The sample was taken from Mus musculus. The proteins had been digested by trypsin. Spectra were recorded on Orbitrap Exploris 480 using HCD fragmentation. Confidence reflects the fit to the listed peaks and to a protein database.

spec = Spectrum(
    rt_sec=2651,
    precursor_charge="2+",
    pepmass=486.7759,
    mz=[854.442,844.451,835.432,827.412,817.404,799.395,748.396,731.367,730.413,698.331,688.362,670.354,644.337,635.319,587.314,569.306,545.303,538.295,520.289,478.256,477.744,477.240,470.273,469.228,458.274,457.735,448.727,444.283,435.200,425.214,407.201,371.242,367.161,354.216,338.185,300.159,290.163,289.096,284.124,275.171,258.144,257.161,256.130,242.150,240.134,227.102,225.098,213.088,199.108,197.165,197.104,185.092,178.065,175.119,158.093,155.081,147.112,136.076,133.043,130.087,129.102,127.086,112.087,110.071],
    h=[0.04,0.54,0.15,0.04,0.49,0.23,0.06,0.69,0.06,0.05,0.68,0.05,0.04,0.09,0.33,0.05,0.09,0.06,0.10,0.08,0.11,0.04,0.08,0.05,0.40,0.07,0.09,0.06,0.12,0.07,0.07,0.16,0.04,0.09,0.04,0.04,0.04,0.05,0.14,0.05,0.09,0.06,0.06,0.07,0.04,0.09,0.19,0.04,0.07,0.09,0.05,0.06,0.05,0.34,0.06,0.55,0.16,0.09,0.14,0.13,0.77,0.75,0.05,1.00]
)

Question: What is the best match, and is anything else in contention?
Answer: KLGELQER - secure, 99%

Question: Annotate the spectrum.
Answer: y1 = 175.119, y4 = 545.303, y6 = 731.367, y7 = 844.451, y1-NH3 = 158.093, y7-NH3 = 827.412, p-NH3++ = 478.256, immonium R-NH3 = 112.087

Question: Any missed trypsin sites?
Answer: Number missed: 1, directly after K1.

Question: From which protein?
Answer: Golgin subfamily A member 2 (Golga2, Q921M4), residues 583 to 590.

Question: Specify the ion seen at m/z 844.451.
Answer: m/z 844.451: y7, the last 7 residues (LGELQER), charge 1+.